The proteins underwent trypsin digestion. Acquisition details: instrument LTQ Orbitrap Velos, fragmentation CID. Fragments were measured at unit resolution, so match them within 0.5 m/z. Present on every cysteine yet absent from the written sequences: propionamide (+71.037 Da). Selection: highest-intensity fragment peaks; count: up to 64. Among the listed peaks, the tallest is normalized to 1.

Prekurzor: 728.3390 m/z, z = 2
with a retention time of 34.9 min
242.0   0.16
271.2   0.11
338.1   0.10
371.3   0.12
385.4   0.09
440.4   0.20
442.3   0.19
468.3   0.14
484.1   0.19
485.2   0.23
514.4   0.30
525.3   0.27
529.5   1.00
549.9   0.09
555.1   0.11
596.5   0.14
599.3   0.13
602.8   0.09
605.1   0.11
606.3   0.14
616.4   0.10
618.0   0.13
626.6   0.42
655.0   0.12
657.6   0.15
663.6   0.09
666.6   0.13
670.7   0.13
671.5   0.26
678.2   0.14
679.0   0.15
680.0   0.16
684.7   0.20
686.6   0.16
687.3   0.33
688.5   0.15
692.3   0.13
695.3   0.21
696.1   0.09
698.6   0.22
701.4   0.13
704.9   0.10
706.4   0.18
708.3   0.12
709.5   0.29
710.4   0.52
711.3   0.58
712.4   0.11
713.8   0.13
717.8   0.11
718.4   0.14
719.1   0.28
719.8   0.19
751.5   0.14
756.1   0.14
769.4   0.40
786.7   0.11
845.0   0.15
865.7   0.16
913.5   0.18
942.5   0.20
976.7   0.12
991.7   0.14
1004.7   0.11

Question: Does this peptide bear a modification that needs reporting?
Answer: No, there is none to report.

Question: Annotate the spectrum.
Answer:
m/z 687.3: y6
m/z 942.5: y9 +PSA
m/z 549.9: y10^2 +R
m/z 514.4: b4
m/z 769.4: b7 +PSA
m/z 626.6: b11^2
m/z 751.5: b7-18
m/z 688.5: y6 iso1

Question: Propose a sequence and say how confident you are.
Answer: EDLRPSAPQQEGE [secure, 99%]

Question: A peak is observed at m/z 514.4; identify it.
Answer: The m/z 514.4 peak is b4, meaning the first 4 residues (EDLR), charge 1+.

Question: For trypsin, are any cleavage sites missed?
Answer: No, none.

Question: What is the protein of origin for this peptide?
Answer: Gamma-synuclein (SNCG, O76070), residues 98 to 110.

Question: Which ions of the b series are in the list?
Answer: b4, b7 and b11.